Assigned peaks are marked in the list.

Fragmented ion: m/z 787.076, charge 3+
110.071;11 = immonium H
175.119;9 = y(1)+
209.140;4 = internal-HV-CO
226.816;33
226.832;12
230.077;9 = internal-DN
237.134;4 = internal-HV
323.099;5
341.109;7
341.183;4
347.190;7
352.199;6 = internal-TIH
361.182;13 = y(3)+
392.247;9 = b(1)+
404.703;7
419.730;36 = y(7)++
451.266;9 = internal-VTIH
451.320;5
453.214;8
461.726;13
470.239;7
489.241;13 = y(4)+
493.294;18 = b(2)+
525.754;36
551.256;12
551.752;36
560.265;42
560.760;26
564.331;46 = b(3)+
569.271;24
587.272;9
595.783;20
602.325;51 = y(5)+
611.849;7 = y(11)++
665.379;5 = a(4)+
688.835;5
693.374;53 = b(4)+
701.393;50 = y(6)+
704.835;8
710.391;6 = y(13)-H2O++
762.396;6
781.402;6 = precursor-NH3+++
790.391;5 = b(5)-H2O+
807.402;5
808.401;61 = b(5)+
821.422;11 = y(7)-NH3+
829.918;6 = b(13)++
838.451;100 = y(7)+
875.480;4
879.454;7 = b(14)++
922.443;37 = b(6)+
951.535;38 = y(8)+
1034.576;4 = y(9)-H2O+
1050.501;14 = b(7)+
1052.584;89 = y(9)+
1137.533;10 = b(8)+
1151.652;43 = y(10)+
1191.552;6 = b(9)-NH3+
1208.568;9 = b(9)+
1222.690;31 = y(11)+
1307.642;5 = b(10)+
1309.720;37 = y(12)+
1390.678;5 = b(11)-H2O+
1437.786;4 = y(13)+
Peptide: (tmtpro)-STAEDNQSAVTIHVLQGER, near certain
Formula: C92[13C]7H164N28[15N]2O36
Theoretical neutral mass: 2358.2100 Da
Cleavages seen: 17 of 18
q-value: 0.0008
Measured neutral mass: 2358.206 Da
Termini: one end was not made by the enzyme
Order taken from the database: G17-E18

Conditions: Proteins were proteolysed with trypsin. The instrument used was Orbitrap Fusion Lumos.